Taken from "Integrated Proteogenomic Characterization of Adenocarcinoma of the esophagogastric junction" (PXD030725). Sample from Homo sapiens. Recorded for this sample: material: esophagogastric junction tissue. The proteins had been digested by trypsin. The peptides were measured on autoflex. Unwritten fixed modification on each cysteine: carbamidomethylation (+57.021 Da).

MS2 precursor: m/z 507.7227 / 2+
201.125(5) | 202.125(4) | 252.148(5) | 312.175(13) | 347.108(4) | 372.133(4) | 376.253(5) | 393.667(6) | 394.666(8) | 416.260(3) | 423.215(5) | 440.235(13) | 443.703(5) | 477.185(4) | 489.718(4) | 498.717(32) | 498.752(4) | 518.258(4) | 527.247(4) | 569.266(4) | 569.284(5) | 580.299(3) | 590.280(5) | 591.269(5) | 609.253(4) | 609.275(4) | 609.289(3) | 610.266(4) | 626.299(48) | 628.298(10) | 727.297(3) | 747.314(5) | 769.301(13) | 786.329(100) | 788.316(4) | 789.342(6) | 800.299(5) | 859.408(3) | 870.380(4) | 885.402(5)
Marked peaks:
y2 +HR	312.175
y3 +Q	440.235
y4 +E	569.284
y5 +G	626.299
y6 +C	786.329
y6++	393.667
y7 +V	885.402
y3-NH3	423.215
y5-NH3	609.275
y6-NH3	769.301
a2	201.125
prec-H2O++	498.717
Match: EVCGEQHR
Confidence in the match: confident, 99%
Alternatives: none
Mods: only the fixed ones
Elemental formula: C39H63N15O15S
Calculated mass: 1013.4349 Da
Precursor mass error: -4.0 ppm
Share of listed intensity explained: 66%
Bond coverage: 6 of 7
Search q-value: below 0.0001
From protein: Formin-like protein 1 (FMNL1, O95466)
Residues: 298-305
Taxon: Homo sapiens